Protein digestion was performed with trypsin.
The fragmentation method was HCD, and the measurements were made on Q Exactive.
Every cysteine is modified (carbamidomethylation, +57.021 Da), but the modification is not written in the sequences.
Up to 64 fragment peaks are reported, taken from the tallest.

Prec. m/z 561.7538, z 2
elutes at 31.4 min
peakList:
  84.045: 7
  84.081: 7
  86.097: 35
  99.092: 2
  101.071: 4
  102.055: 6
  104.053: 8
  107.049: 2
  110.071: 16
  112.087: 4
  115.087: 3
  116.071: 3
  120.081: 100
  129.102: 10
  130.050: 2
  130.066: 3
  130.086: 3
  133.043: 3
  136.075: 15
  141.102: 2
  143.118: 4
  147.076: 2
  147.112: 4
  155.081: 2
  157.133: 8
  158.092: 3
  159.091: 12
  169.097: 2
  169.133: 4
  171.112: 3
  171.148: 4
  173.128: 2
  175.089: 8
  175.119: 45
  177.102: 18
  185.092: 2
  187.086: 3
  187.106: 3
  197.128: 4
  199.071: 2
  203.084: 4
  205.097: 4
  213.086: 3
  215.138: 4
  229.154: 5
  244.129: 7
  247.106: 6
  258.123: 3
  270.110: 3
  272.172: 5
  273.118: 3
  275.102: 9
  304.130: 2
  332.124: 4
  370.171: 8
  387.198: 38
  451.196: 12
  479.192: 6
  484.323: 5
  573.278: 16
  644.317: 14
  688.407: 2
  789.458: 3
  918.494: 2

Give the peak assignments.
175.119 -> y1 +R; 387.198 -> y3 +PD; 573.278 -> y4 +W; 644.317 -> y5 +A; 275.102 -> b2 +(-17.03)-QY; 332.124 -> b3 +G; 479.192 -> b4 +F; 158.092 -> y1-NH3; 273.118 -> y2-NH3; 370.171 -> y3-NH3; 84.045 -> a1; 247.106 -> a2; 304.130 -> a3; 451.196 -> a4; 177.102 -> internal-GF-CO; 185.092 -> internal-PD-CO; 205.097 -> internal-GF; 213.086 -> internal-PD; 258.123 -> internal-AW; 101.071 -> immonium Q; 112.087 -> immonium R-NH3; 120.081 -> immonium F; 136.075 -> immonium Y; 159.091 -> immonium W

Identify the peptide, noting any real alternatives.
(-17.03)-QYGFAWPDR (0.99)

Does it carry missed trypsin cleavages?
Count: 0.

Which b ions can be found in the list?
b2, b3 and b4.

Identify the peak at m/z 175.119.
At m/z 175.119: y1, corresponding to the last residue (R), charge 1+.

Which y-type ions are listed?
y1, y3, y4 and y5.